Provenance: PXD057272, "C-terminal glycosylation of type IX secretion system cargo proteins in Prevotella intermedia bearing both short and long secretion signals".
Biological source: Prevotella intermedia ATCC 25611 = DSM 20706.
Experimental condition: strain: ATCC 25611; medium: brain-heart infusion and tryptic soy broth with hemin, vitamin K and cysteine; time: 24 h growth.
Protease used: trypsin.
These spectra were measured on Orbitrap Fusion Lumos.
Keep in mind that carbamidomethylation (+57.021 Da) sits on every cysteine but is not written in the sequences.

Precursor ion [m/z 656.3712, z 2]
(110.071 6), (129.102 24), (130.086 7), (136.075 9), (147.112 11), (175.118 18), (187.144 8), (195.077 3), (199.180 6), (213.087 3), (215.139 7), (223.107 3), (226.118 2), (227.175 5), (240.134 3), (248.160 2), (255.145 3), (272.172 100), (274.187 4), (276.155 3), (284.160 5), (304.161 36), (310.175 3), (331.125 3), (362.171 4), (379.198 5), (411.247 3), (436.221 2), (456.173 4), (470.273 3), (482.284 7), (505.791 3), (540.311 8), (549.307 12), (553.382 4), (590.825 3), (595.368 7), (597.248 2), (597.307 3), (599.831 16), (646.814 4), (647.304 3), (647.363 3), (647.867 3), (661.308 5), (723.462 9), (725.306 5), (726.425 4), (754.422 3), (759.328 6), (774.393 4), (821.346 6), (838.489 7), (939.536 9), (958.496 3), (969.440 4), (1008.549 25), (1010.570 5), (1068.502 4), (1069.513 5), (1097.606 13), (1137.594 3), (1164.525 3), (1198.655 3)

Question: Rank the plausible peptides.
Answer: {"ITSATDKLAHVR": "secure, 99%"}

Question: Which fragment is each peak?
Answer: y1 = 175.118, y2 = 274.187, y3 = 411.247, y4 = 482.284, y5 = 595.368, y6 = 723.462, y7 = 838.489, y8 = 939.536, y8^2 = 470.273, y9 = 1010.570, y9^2 = 505.791, y10 = 1097.606, y10^2 = 549.307, y11 = 1198.655, y11^2 = 599.831, b2 = 215.139, y11-H2O^2 = 590.825, b3-H2O = 284.160, a2 = 187.144, precursor-H2O^2 = 647.363, H immonium = 110.071, precursor-H2O^2 13C = 647.867
Apparently also in the isolation window: IIVARPENDER [z=2] - b2 = 227.175, y2 = 304.161, b5 = 553.382, y6 = 759.328, b9 = 1008.549, b10 = 1137.594